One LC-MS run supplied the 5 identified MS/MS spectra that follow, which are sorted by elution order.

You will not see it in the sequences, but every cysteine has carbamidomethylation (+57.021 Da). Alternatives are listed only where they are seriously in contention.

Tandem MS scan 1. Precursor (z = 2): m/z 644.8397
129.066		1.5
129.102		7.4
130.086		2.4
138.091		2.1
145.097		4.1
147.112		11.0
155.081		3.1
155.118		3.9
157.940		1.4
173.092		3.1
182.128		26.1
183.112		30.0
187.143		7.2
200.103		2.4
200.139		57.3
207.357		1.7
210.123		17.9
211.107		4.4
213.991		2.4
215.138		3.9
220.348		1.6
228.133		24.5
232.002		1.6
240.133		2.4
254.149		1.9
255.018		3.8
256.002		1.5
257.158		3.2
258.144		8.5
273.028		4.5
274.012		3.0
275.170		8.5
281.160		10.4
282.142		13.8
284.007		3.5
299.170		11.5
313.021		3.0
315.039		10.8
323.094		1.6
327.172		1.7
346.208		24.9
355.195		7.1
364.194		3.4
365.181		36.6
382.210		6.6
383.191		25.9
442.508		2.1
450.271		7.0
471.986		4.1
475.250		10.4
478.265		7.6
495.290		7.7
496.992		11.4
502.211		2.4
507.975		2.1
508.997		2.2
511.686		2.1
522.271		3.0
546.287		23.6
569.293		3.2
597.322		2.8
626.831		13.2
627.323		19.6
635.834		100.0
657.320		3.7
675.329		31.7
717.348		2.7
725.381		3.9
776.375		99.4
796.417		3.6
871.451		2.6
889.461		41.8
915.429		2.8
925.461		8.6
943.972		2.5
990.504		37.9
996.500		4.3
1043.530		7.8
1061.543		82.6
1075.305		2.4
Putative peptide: QVATLTEAEAQK
How sure: confident, 99%
Chemical formula: C54H93N15O21
Calculated monoisotopic mass: 1287.6670 Da
Share of listed intensity explained: 75%
Protein: Uncharacterized protein C8orf74 (C8orf74, Q6P047)
Stretches of unproven order: Q1-V2
Fragment annotation: 147.112 is y1, 275.170 is y2, 346.208 is y3, 475.250 is y4, 546.287 is y5, 675.329 is y6, 776.375 is y7, 889.461 is y8, 990.504 is y9, 1061.543 is y10, 228.133 is b2, 299.170 is b3, 129.102 is y1-H2O, 130.086 is y1-NH3, 257.158 is y2-H2O, 258.144 is y2-NH3, 657.320 is y6-H2O, 871.451 is y8-H2O, 1043.530 is y10-H2O, 522.271 is y10-H2O(2+), 210.123 is b2-H2O, 211.107 is b2-NH3, 281.160 is b3-H2O, 282.142 is b3-NH3, 382.210 is b4-H2O, 383.191 is b4-NH3, 495.290 is b5-H2O, 597.322 is b6-NH3, 725.381 is b7-H2O, 796.417 is b8-H2O, 925.461 is b9-H2O, 996.500 is b10-H2O, 200.139 is a2, 635.834 is p-H2O(2+), 145.097 is int. AT-CO, 155.081 is int. AT-H2O, 173.092 is int. AT, 187.143 is int. TL-CO, 200.103 is int. AQ, 215.138 is int. TL

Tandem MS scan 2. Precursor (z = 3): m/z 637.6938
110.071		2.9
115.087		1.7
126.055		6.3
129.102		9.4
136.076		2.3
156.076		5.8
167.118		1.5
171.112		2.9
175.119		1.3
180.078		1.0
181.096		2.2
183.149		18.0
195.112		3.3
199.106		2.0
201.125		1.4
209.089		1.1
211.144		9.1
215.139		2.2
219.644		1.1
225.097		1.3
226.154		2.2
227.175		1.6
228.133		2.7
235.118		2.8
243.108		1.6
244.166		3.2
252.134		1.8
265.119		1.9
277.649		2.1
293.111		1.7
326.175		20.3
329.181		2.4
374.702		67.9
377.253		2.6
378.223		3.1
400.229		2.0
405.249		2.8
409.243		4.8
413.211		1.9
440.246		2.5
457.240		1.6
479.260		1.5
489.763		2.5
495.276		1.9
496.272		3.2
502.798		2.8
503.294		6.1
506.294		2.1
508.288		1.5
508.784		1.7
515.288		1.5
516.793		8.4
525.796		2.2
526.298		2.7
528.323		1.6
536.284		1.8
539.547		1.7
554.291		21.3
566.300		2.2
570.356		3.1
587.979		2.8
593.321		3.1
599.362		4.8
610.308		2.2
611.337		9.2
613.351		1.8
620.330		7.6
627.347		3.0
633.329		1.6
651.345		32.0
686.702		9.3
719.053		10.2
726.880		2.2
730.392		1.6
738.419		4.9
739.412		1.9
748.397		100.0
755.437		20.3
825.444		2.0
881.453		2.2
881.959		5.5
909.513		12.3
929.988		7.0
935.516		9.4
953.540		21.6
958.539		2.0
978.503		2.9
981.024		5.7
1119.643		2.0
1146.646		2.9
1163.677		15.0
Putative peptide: KTLNLNAPTPIPPPITSH
How sure: confident, 99%
Chemical formula: C87H143N23O25
Calculated monoisotopic mass: 1910.0625 Da
Share of listed intensity explained: 70%
Protein: Uncharacterized protein C8orf74 (C8orf74, Q6P047)
Stretches of unproven order: K1-L5, N6-A7, P8-T9, I15-T16
Fragment annotation: 156.076 is y1, 243.108 is y2, 457.240 is y4, 554.291 is y5, 277.649 is y5(2+), 651.345 is y6, 326.175 is y6(2+), 748.397 is y7, 374.702 is y7(2+), 958.539 is y9, 570.356 is b5, 755.437 is b7, 378.223 is b7(2+), 953.540 is b9, 525.796 is b10(2+), 1163.677 is b11, 225.097 is y2-H2O, 536.284 is y5-H2O, 633.329 is y6-H2O, 730.392 is y7-H2O, 440.246 is b4-NH3, 738.419 is b7-NH3, 516.793 is b10-H2O(2+), 1146.646 is b11-NH3, 167.118 is int. PP-CO, 171.112 is int. PT-CO, 181.096 is int. PT-H2O, 183.149 is int. PI-CO, 195.112 is int. PP, 199.106 is int. PT, 211.144 is int. PI, 215.139 is int. TL, 228.133 is int. LN, 329.181 is int. TLN, 405.249 is int. PIPP, 409.243 is int. PTPI, 413.211 is int. NLNA, 496.272 is int. PPITS, 506.294 is int. PTPIP, 110.071 is H immonium, 526.298 is b10(2+) M+1

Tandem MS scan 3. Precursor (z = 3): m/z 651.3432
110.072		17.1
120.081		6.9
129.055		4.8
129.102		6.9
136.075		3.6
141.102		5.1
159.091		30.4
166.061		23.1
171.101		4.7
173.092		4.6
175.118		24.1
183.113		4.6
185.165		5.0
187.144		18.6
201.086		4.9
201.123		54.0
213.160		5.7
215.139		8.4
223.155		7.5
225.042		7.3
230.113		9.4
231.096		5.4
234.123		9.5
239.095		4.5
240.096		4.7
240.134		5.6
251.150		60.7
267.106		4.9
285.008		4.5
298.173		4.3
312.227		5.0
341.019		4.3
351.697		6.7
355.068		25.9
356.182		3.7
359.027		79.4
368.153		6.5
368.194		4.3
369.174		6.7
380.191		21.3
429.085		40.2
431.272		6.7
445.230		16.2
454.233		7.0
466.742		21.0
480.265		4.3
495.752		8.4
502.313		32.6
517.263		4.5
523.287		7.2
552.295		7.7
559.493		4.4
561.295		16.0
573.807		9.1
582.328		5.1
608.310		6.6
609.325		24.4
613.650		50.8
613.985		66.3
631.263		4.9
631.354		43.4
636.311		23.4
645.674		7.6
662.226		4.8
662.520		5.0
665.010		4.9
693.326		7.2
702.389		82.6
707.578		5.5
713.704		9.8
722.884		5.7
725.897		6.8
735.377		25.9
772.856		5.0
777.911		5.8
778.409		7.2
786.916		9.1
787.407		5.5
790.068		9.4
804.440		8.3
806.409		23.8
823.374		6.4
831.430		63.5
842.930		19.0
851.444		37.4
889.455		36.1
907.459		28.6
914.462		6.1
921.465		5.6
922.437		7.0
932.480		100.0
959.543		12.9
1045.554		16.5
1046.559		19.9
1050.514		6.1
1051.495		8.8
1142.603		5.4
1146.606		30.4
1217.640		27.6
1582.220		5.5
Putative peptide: IHEQQVATLTEAEAQKR
How sure: confident, 99%
Chemical formula: C82H138N26O29
Calculated monoisotopic mass: 1951.0123 Da
Share of listed intensity explained: 67%
Protein: Uncharacterized protein C8orf74 (C8orf74, Q6P047)
Stretches of unproven order: Q15-K16
Fragment annotation: 175.118 is y1, 431.272 is y3, 502.313 is y4, 631.354 is y5, 702.389 is y6, 351.697 is y6(2+), 831.430 is y7, 932.480 is y8, 466.742 is y8(2+), 1045.554 is y9, 523.287 is y9(2+), 1146.606 is y10, 573.807 is y10(2+), 1217.640 is y11, 609.325 is y11(2+), 722.884 is y13(2+), 786.916 is y14(2+), 851.444 is y15(2+), 613.650 is y16(3+), 251.150 is b2, 380.191 is b3, 636.311 is b5, 735.377 is b6, 368.194 is b6(2+), 806.409 is b7, 907.459 is b8, 454.233 is b8(2+), 561.295 is b10(2+), 889.455 is b16(2+), 914.462 is y8-H2O, 777.911 is y14-H2O(2+), 778.409 is y14-NH3(2+), 842.930 is y15-NH3(2+), 445.230 is b8-H2O(2+), 552.295 is b10-H2O(2+), 223.155 is a2, 608.310 is a5, 645.674 is p-NH3(3+), 173.092 is int. AT, 187.144 is int. TL-CO, 201.086 is int. EA, 215.139 is int. TL, 231.096 is int. TE, 267.106 is int. HE, 110.072 is H immonium, 613.985 is y16(3+) M+1, 1046.559 is y9 M+1

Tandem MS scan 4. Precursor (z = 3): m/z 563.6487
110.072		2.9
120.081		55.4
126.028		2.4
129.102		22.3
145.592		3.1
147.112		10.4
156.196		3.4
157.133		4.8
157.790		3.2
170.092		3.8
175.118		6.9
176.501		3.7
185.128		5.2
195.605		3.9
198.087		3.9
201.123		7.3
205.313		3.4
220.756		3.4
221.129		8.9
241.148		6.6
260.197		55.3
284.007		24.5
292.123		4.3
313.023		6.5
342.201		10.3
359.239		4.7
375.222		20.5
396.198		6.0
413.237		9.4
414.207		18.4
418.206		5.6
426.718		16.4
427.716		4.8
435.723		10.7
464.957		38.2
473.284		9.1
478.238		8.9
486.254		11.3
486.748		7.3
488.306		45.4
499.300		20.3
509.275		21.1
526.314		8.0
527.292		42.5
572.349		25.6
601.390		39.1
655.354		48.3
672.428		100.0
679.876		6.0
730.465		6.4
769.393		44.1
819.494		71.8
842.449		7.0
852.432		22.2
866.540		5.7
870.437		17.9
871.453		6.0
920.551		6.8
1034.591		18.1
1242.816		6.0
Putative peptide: Q(deam)RQIQNTFAILDLK
How sure: probable, 95%
Alternative assignments: QRQ(deam)IQNTFAILDLK, unlikely, 5%
Too few site-determining ions to place the modification firmly.
Chemical formula: C75H125N21O23
Calculated monoisotopic mass: 1687.9257 Da
Share of listed intensity explained: 72%
Protein: Uncharacterized protein C8orf74 (C8orf74, Q6P047)
Stretches of unproven order: Q1-Q3
Fragment annotation, taking the likeliest candidate: 147.112 is y1, 260.197 is y2, 375.222 is y3, 488.306 is y4, 601.390 is y5, 672.428 is y6, 819.494 is y7, 1034.591 is y9, 414.207 is b3, 527.292 is b4, 655.354 is b5, 769.393 is b6, 870.437 is b7, 435.723 is b7(2+), 129.102 is y1-H2O, 396.198 is b3-H2O, 852.432 is b7-H2O, 426.718 is b7-H2O(2+), 499.300 is a4, 842.449 is a7, 157.133 is int. AI-CO, 185.128 is int. AI, 342.201 is int. ILD, 413.237 is int. AILD, 120.081 is F immonium

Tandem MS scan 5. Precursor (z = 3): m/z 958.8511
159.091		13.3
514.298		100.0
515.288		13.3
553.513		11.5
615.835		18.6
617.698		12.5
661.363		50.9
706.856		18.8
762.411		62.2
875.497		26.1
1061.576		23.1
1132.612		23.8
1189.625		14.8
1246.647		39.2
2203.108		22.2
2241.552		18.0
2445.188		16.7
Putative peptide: LASPLASYVTGAVLVADGGAWLTFPNGVK
How sure: probable, 90%
Chemical formula: C134H208N32O38
Calculated monoisotopic mass: 2873.5327 Da
Share of listed intensity explained: 73%
Protein: Peroxisomal 2,4-dienoyl-CoA reductase [(3E)-enoyl-CoA-producing] (DECR2, Q9NUI1)
Stretches of unproven order: L1-D17, P25-K29
Fragment annotation: 514.298 is y5, 661.363 is y6, 762.411 is y7, 875.497 is y8, 1061.576 is y9, 1132.612 is y10, 1189.625 is y11, 1246.647 is y12, 159.091 is W immonium

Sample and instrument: The sample was sourced from Homo sapiens. Ions fragmented via HCD.